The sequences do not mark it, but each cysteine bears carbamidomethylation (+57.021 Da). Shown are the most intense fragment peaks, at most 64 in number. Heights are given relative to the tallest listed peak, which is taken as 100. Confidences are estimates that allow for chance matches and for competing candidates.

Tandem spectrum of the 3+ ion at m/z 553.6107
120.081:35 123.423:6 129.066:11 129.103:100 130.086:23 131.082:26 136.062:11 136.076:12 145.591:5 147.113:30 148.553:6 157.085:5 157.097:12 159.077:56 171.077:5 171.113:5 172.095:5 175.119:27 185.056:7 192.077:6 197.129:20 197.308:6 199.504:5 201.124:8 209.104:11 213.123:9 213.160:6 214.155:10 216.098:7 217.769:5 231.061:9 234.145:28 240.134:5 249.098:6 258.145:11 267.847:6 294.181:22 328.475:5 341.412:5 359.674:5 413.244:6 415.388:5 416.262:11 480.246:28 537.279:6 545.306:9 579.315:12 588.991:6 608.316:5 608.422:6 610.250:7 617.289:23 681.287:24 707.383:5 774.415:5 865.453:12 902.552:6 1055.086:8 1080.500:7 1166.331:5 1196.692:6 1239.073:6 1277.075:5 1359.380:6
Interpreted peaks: y(1)-H2O 129.103, b(2) 159.077, y(1) 147.113, y(2) 234.145, a(2) 131.082, y(6) 681.287, y(6)-CH4SO 617.289, y(1)-NH3 130.086, b(9) 865.453, b(3) 258.145, y(5) 610.250, y(10) 1080.500, b(3)-H2O 240.134
Rank 1: TGVLAHSQAIANM(+15.99)DSK, 0.99
Error: +0.5 ppm | Intensity explained: 44% | Cleavages seen: 8 of 15 | Measured neutral mass: 1657.810 Da | Order not fixed by the main ion series: T1-G2, L4-H6, S7-A9, N12-D14

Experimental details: enzyme=trypsin. Source instrument: Q Exactive.